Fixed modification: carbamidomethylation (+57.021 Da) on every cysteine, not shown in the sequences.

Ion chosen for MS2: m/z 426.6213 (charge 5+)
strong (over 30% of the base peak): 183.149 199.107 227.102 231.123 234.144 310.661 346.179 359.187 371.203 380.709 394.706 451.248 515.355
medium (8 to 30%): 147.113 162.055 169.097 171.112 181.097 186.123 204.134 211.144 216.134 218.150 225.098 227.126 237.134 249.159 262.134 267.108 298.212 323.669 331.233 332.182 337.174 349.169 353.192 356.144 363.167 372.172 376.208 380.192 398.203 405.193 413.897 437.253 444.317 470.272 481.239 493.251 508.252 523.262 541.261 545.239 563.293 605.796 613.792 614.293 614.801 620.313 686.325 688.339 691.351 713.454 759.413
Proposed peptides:
1) GAKHEPAPIPEEGKW[Dioxidation]VHSK: 90%
Modifications: dioxidation on W15 | Elemental formula: C95H145N27O29 | Calculated monoisotopic mass: 2128.0702 Da | Precursor error: -0.0 ppm | Explained intensity: 63% | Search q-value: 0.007 | Protein: NIF system FeS cluster assembly NifU N-terminal domain-containing protein (RIL182_01791, C7GFG2) | Species: Roseburia intestinalis | Precursor neutral mass: 2128.070 Da | Residues the ladder does not order: G1-E5, P10-K14
Labelled peaks: y(1) at 147.11; int(PA) at 169.10; int(PI-28) at 183.15; int(GK) at 186.12; int(EP-28) at 199.11; int(PI) at 211.14; y(2)-18 at 216.13; int(HS) at 225.10; int(EP) at 227.10; y(4)-17(2+) at 227.13; b(7)(3+) at 231.12; y(2) at 234.14; int(VH) at 237.13; b(5)(2+) at 262.13; int(HE) at 267.11; b(6)(2+) at 310.66; b(7)-18(2+) at 337.17; b(7)(2+) at 346.18; y(3)-18 at 353.19; int(PEE) at 356.14; y(3) at 371.20; b(4)-18 at 376.21; b(8)(2+) at 394.71; b(9)(2+) at 451.25; y(4) at 470.27; b(5) at 523.26; int(PEEGK) at 541.26; y(10)-18(2+) at 605.80; y(10)(2+) at 614.80; b(6) at 620.31; y(5) at 688.34; b(7) at 691.35

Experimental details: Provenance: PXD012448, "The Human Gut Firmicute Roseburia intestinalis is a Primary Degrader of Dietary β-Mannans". Organism of origin: Roseburia intestinalis L1-82. Recorded for this sample: strain: L1-82; genome: PRJNA30005; medium: YCFA with 0.5% glucose; time: mid-exponential phase. Protein cleavage by trypsin. These are HCD spectra acquired on Q Exactive.